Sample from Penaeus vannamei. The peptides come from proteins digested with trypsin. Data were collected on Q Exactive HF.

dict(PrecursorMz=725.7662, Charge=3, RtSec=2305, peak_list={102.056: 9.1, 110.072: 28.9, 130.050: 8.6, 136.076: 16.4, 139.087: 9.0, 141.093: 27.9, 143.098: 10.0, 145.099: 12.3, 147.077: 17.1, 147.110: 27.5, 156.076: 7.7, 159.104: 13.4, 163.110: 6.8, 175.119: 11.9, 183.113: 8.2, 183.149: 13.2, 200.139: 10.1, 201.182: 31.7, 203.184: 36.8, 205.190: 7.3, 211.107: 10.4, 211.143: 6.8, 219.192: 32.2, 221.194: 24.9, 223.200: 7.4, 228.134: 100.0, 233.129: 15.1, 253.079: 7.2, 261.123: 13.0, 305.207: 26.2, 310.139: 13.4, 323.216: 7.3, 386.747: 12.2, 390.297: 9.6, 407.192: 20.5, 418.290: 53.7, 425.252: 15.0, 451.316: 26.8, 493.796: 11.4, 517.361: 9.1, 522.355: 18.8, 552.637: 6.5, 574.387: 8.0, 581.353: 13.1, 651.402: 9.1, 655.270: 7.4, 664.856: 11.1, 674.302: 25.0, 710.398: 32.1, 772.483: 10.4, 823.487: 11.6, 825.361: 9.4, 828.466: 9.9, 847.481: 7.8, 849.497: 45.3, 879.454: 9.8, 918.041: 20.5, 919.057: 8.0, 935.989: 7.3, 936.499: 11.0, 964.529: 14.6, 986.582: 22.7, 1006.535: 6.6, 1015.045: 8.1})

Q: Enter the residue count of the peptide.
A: Residue count: 14.

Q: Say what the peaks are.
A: y1 +K[iTRAQ8plex] at 451.316; y2 +A at 522.355; y3 +E at 651.402; y5 +PT at 849.497; y5++ at 425.252; y6 +D at 964.529; y11++ at 918.041; b2 +LN at 228.134; b2-NH3 at 211.107; a2 at 200.139; int(PIK[iTRAQ8plex]E) at 772.483; int(PIK[iTRAQ8plex]EVD) at 986.582; immonium E at 102.056

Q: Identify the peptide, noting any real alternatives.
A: LNIPIK[iTRAQ8plex]EVDPTEAK[iTRAQ8plex]
Certainty: 99%

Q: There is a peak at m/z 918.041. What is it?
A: Identity of m/z 918.041: y11++ - the last 11 residues (PIKEVDPTEAK), charge 2+.

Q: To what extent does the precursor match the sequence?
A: The m/z should be 725.7663 in theory, so the error is -0.2 ppm.

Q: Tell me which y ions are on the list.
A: y1, y2, y3, y5, y6 and y11.

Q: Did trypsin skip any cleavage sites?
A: Missed after K6; count 1.